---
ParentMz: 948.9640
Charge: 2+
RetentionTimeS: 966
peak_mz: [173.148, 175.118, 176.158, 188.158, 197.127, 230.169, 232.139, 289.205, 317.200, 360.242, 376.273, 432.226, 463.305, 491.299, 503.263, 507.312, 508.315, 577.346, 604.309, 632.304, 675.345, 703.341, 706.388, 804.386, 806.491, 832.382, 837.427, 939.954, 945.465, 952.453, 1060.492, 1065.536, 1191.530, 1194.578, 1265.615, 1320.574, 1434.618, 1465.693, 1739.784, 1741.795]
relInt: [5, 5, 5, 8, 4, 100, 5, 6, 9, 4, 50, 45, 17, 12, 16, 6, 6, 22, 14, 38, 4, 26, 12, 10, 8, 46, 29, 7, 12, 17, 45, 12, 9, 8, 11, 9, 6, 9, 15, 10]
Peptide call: [+229.1629]-SDAEAEIDMENSK[+229.1629]
Assignment confidence: 99%
Next best: -
Modifications: a TMT 6/10/11-plex tag on the N-terminus and a TMT 6/10/11-plex tag on K13; Molecular formula: C72[13C]8H131N17[15N]2O31S; Precursor mass error: -2.8 ppm; Intensity explained: 86%; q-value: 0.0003
Ions assigned:
230.169	intact tag
289.205	a_1+
317.200	b_1+
376.273	y_1+
432.226	b_2+
463.305	y_2+
503.263	b_3+
577.346	y_3+
604.309	a_4+
632.304	b_4+
675.345	a_5+
703.341	b_5+
706.388	y_4+
804.386	a_6+
832.382	b_6+
837.427	y_5+
939.954	precursor-H2O++
945.465	b_7+
952.453	y_6+
1060.492	b_8+
1065.536	y_7+
1191.530	b_9+
1194.578	y_8+
1265.615	y_9+
1320.574	b_10+
1434.618	b_11+
1465.693	y_11+

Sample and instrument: Proteins were subjected to digestion with trypsin. Fragmented by HCD.